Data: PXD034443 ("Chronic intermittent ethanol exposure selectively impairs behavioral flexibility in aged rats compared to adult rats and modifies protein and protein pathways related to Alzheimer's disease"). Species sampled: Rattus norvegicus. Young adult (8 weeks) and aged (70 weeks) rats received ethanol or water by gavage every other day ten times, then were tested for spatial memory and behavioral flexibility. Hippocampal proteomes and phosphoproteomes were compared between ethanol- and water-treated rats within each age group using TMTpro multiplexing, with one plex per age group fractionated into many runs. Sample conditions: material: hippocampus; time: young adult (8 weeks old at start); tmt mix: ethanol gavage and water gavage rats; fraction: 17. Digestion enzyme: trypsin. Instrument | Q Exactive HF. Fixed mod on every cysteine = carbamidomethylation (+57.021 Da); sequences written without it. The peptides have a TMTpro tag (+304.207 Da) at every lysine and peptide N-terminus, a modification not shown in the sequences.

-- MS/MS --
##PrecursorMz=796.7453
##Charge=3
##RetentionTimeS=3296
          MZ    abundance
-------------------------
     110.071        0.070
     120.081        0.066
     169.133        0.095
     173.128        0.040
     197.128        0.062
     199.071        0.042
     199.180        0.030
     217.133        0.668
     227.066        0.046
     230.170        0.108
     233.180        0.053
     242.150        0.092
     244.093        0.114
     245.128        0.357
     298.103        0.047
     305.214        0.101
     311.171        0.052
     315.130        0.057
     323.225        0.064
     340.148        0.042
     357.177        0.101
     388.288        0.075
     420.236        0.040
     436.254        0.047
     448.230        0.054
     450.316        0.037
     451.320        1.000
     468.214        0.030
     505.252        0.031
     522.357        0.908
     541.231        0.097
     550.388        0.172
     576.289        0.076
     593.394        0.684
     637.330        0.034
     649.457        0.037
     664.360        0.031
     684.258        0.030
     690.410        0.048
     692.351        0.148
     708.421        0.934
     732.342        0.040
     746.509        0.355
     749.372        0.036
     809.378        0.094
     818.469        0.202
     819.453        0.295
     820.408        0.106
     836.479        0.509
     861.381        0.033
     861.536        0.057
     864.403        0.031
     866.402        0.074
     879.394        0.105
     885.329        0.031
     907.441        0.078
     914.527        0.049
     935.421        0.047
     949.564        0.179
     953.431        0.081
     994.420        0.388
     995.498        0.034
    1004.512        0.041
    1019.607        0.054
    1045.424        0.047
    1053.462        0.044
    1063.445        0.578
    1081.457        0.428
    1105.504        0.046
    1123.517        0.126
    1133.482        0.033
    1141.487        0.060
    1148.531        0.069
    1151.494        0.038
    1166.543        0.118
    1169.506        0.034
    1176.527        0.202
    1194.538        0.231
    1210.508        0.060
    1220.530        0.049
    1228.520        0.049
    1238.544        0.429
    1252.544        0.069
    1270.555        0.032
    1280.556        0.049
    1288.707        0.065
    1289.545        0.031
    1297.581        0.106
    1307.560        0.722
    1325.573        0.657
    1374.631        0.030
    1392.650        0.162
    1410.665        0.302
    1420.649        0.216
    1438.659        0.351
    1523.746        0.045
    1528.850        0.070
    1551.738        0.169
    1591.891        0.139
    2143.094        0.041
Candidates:
1) MSNGDGSESTVSADPVVK	firm, 99%
Monoisotopic mass: 2387.2136 Da | Precursor mass error: +0.2 ppm | Matched intensity: 15% | Backbone bonds with an ion: 13 of 17 | Protein: WASH complex subunit 4 (Washc4, D4A7I6) | Position in protein: 1156-1173 | Neutral mass: 2387.214 Da | Order taken from the database: S2-N3, G4-D5, E8-S9, S12-A13
Interpreted peaks:
mz,ion
305.21,whole tag
436.25,b1
451.32,y1
550.39,y2
637.33,b3
649.46,y3
746.51,y4
809.38,b5
861.54,y5
866.40,b6
935.42,b7-H2O
953.43,b7
1019.61,y7
1151.49,b9-H2O
1169.51,b9
1252.54,b10-H2O
1270.56,b10